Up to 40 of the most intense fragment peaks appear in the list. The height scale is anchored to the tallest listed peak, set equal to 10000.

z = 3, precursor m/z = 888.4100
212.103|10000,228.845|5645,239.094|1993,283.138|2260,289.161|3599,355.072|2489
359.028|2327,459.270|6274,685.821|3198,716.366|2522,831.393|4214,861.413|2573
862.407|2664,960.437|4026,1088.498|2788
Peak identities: 289.16 is y(2) +NR; 459.27 is y(4) +GI; 716.37 is y(6) +EQ; 831.39 is y(7) +D; 960.44 is y(8) +E; 1088.50 is y(9) +Q; 685.82 is y(12)^2 +PNA; 861.41 is b(7); 212.10 is internal PN; 283.14 is internal PNA
Top hit: MPAWFDLFGLDPNAQEDEQGINR
Confidence: good
Next best: none
Modified residues: none
Theoretical neutral mass: 2662.2122 Da
Precursor mass error: -1.5 ppm
Intensity explained: 73%
Bonds covered: 8 of 22
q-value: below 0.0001
Protein's organism: Caenorhabditis elegans

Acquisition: Sample source (organism): Caenorhabditis elegans. Young adult worms sonicated in PTS buffer; biotinylated proteins enriched on streptavidin agarose; reduced, alkylated, trypsin digested, detergent removed, C18 desalted. Sample conditions: material: whole animals, neuronal proteins labelled by TurboID; genotype: pan-neuronal pkc-1(A160E) gain of function; pan-neuronal TurboID; time: young adult; extract: streptavidin-enriched proteins, total peptides. Peptides were generated by digestion with trypsin. Tandem mass spectra were obtained on Q Exactive HF by means of HCD fragmentation.